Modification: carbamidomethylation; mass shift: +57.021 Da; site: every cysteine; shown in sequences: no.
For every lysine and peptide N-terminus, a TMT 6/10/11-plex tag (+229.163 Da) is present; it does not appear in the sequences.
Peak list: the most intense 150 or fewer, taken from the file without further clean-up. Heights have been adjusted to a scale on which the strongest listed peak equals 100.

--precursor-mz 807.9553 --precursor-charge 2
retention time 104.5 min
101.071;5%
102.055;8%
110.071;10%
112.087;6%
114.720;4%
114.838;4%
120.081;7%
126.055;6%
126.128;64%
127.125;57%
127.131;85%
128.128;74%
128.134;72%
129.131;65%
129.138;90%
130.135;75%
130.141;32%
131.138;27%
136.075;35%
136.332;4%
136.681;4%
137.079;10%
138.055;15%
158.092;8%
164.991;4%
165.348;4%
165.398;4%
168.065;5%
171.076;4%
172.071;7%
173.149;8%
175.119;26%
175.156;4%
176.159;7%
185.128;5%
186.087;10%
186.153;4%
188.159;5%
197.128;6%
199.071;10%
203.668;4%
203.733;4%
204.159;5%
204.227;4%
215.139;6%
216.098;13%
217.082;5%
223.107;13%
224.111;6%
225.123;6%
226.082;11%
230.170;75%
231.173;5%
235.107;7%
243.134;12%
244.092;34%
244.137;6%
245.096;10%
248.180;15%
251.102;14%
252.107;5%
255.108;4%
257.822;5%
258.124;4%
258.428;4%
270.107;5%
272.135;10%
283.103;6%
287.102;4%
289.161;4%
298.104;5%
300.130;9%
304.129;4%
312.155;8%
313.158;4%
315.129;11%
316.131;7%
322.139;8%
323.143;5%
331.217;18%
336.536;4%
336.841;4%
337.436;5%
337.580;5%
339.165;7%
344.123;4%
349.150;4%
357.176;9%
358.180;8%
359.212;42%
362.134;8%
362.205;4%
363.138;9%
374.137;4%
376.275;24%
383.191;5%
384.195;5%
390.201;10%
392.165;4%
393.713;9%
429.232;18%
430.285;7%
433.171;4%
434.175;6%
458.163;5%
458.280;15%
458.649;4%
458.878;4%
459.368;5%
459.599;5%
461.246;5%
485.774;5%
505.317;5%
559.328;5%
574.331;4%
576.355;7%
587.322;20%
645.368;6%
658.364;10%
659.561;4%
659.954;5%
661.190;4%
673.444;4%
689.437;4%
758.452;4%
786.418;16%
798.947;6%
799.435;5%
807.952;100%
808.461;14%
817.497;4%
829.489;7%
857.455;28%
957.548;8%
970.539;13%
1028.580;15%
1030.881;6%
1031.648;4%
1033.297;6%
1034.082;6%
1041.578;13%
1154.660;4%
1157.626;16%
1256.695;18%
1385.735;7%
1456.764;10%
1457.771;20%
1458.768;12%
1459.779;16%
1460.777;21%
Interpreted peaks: y(1) +R at 175.119 | y(2) +N at 289.161 | y(4) +AT at 461.246 | y(5) +L at 574.331 | y(6) +A at 645.368 | y(7) +L at 758.452 | y(8) +A at 829.489 | y(9) +Q at 957.548 | y(10) +A at 1028.580 | y(11) +E at 1157.626 | y(12) +V at 1256.695 | b(1) +E at 359.212 | b(2) +V at 458.280 | b(3) +E at 587.322 | b(4) +A at 658.364 | b(5) +Q at 786.418 | b(6) +A at 857.455 | b(7) +L at 970.539 | b(8) +A at 1041.578 | b(9) +L at 1154.660 | y(1)-NH3 at 158.092 | y(2)-NH3 at 272.135 | a(1) at 331.217 | a(2) at 430.285 | a(3) at 559.328 | precursor-H2O²⁺ at 798.947 | precursor-NH3²⁺ at 799.435 | precursor²⁺ at 807.952 | imm(Q) at 101.071 | imm(E) at 102.055 | imm(R-NH3) at 112.087 | intact tag at 230.170 | tag reporter at 126.128 | tag reporter at 127.125 | tag reporter at 127.131 | tag reporter at 128.128 | tag reporter at 128.134 | tag reporter at 129.131 | tag reporter at 129.138 | tag reporter at 130.135 | tag reporter at 130.141 | tag reporter at 131.138 | intact tag 13C at 231.173
Peptide call: EVEAQALALATNR (99%)
Modified residues: only the fixed ones
Elemental formula: C66[13C]4H120N19[15N]O23
Calculated monoisotopic mass: 1613.8940 Da
Mass error: +1.3 ppm
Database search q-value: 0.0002
From protein: Nucleolar protein 9 (Nop9, Q8BMC4)
Observed mass: 1613.896 Da
Stretches of unproven order: A10-T11

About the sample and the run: The sample analysed here came from Mus musculus. Sample conditions: material: primary lung fibroblasts; tmt channels: control, hypoosmotic, hyperosmotic, low temperature, high temperature (duplicates) mixed in one run. Digest: trypsin. Instrument: Q Exactive (fragmentation by HCD).